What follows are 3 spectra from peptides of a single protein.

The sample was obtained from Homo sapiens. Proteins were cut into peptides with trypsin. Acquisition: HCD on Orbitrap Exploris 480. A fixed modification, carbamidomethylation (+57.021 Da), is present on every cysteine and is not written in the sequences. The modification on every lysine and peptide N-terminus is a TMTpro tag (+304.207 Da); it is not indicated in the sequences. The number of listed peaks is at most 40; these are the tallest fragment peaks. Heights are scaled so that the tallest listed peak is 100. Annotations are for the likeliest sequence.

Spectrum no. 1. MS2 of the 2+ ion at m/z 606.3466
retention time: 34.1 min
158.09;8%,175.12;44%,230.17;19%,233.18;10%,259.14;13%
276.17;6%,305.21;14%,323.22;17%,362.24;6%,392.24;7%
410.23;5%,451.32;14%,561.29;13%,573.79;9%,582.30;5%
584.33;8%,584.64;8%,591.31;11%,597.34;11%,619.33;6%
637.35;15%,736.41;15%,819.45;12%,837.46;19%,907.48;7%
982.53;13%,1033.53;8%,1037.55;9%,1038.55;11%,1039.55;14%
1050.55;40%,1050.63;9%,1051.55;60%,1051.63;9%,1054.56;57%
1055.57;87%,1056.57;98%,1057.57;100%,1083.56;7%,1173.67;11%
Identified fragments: y1 (175.12), y2 (276.17), b1 (392.24), b4 (637.35), b5 (736.41), b6 (837.46), y1-NH3 (158.09), y2-NH3 (259.14), b4-H2O (619.33), b6-H2O (819.45), prec-H2O^2+ (597.34), tag ion (305.21)
Possible sequences:
1. SASSVTVTR (0.99)

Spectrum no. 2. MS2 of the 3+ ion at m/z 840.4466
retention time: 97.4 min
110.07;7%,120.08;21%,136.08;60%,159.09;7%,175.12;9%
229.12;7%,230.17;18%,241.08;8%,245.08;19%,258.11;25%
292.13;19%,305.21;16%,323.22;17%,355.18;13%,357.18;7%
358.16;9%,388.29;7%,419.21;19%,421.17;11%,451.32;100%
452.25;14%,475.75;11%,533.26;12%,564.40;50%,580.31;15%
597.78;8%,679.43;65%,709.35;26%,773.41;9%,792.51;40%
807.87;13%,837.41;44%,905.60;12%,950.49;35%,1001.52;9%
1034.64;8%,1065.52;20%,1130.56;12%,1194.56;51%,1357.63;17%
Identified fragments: y1 (451.32), y2 (564.40), y3 (679.43), y4 (792.51), y5 (905.60), y6 (1034.64), b1 (452.25), b2 (580.31), b3 (709.35), b4 (837.41), b5 (950.49), b6 (1065.52), b7 (1194.56), b8 (1357.63), b4-CH4SO (773.41), b6-CH4SO (1001.52), b7-CH4SO (1130.56), internal-LD (229.12), internal-DE (245.08), internal-QQ[+0.9840] (258.11), internal-YQ (292.13), internal-QLD (357.18), internal-LDE (358.16), internal-EYQ (421.17), immonium Y (136.08), tag ion (305.21)
Possible sequences:
1. M[+15.9949]QQ[+0.9840]QLDEYQELLDIK (0.95)

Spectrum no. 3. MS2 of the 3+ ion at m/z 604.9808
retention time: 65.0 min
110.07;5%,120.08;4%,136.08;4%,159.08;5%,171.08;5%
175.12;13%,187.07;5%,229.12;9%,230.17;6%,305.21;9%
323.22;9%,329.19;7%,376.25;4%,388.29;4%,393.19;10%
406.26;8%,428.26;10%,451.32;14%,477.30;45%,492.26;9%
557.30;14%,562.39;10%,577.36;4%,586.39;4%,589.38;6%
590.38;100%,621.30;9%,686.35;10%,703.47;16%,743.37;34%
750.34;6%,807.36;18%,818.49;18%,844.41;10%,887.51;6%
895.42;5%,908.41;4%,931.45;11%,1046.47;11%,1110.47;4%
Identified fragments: y1 (175.12), y3 (393.19), y4 (492.26), y5 (621.30), y6 (750.34), y7 (807.36), y8 (908.41), y10 (1110.47), b1 (406.26), b2 (477.30), b3 (590.38), b4 (703.47), b5 (818.49), y3-CH4SO (329.19), y4-CH4SO (428.26), y5-CH4SO (557.30), y6-CH4SO (686.35), y7-CH4SO (743.37), y8-CH4SO (844.41), y9-CH4SO (931.45), y10-CH4SO (1046.47), b6-H2O (887.51), a3 (562.39), internal-TG (159.08), internal-GE (187.07), internal-IN[+0.9840] (229.12), tag ion (305.21)
Possible sequences:
1. TALIN[+0.9840]STGEEVAM[+15.9949]R (0.99)

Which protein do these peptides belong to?
Prelamin-A/C (LMNA, P02545).

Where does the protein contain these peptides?
MQQQLDEYQELLDIK (352-366), TALINSTGEEVAMR (528-541), SASSVTVTR (616-624).

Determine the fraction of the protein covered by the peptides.
Sequence coverage: 38/664 residues, 6%.